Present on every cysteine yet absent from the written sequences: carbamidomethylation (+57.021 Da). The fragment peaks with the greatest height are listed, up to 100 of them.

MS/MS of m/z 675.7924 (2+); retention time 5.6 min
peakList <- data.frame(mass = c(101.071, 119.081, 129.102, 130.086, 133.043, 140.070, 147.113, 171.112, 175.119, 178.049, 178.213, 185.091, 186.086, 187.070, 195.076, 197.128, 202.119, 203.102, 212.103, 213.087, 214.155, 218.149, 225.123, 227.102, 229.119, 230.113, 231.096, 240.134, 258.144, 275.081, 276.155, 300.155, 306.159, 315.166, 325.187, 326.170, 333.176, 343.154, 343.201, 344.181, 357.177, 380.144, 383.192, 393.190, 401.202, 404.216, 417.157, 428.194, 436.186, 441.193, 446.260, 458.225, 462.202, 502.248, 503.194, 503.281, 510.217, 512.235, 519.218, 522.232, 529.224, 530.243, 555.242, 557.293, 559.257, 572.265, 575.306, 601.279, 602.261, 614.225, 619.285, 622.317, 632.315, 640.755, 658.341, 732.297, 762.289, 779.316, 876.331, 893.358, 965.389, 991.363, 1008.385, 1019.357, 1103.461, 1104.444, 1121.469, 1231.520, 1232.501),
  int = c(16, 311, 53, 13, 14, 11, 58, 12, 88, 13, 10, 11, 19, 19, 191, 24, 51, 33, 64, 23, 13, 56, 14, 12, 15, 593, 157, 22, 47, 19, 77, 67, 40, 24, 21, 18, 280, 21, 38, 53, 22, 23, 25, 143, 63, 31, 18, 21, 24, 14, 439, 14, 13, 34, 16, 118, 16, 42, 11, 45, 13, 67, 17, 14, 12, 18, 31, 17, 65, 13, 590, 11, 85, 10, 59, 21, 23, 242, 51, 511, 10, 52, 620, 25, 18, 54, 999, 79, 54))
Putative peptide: TQLDNCPESMR, probability 99%
Formula: C52H87N17O21S2 | Monoisotopic mass: 1349.5704 Da | Precursor mass error: -0.1 ppm | Intensity explained: 62% | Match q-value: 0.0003 | Neutral mass: 1349.570 Da | Order taken from the database: T1-Q2
Peaks accounted for:
175.12 → y1
306.16 → y2
393.19 → y3
522.23 → y4
619.29 → y5
779.32 → y6
893.36 → y7
1008.39 → y8
1121.47 → y9
230.11 → b2
343.20 → b3
458.23 → b4
572.27 → b5
732.30 → b6
601.28 → y5-H2O
602.26 → y5-NH3
762.29 → y6-NH3
876.33 → y7-NH3
991.36 → y8-NH3
1103.46 → y9-H2O
1104.44 → y9-NH3
1231.52 → y10-H2O
1232.50 → y10-NH3
212.10 → b2-H2O
213.09 → b2-NH3
325.19 → b3-H2O
326.17 → b3-NH3
441.19 → b4-NH3
555.24 → b5-NH3
202.12 → a2
227.10 → int PE
229.12 → int LD
275.08 → int NC
357.18 → int QLD
503.19 → int LDNC
101.07 → Imm-Q
133.04 → Imm-C(cam)

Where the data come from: Deep-scale proteomes of cell line models used in SARS-CoV-2 research (Calu-3, Caco-2, ACE2-transfected A549, Vero E6) and proteome changes upon viral infection of Vero E6 cells, reanalysed here. Proteins were proteolysed with trypsin. MS/MS acquired on Orbitrap Fusion Lumos.